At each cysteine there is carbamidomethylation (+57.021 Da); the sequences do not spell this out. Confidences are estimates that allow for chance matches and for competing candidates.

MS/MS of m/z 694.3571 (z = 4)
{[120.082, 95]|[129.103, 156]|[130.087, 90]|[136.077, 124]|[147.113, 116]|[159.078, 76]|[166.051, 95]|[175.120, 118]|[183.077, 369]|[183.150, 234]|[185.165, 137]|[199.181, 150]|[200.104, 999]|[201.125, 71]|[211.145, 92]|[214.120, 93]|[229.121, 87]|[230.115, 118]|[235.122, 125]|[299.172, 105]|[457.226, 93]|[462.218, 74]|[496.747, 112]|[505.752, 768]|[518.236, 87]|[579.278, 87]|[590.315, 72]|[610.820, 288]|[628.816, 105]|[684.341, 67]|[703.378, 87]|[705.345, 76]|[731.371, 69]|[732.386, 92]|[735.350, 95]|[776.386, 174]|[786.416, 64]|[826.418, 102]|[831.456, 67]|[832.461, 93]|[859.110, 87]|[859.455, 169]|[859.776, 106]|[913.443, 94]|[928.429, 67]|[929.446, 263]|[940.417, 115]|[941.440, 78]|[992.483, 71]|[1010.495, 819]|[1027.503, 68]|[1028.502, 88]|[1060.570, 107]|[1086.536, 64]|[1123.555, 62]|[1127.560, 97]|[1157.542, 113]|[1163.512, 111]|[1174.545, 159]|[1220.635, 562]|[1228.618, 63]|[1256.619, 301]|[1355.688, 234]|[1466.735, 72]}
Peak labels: 147.11 y(1) +K | 590.32 y(5) | 705.35 y(6) +D | 776.39 y(7) +A | 913.44 y(8) +H | 457.23 y(8)++ | 1010.50 y(9) +P | 505.75 y(9)++ | 1220.64 y(11) +PI | 610.82 y(11)++ | 859.11 y(24)+++ | 200.10 b(2) +AQ | 299.17 b(3) +V | 826.42 b(16)++ | 129.10 y(1)-H2O | 130.09 y(1)-NH3 | 992.48 y(9)-H2O | 496.75 y(9)-H2O++ | 183.08 b(2)-NH3 | 159.08 int TG | 183.15 int PI-CO | 201.13 int VT | 211.15 int PI | 229.12 int VE | 230.12 int TGA | 235.12 int PH
Shortlist:
#1 AQVEEDLREGVTGAVPIPHADEGKEK [strong]
Calculated monoisotopic mass: 2773.3883 Da; Precursor mass error: +4.0 ppm; Explained intensity: 59%; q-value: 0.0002; Precursor neutral mass: 2773.399 Da; Order not shown by the fragments: A1-Q2, E4-V15, E22-E25

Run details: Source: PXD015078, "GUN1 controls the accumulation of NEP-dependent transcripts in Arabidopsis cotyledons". Taxonomy: Arabidopsis thaliana. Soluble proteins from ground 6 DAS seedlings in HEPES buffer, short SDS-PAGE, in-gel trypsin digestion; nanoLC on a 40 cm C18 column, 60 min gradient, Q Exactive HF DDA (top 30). Sample details: strain: Col-0; genotype: wild type; material: seedlings (cotyledons); treatment: none (no lincomycin); time: 6 days after sowing; extract: soluble protein fraction. Proteins were subjected to digestion with trypsin.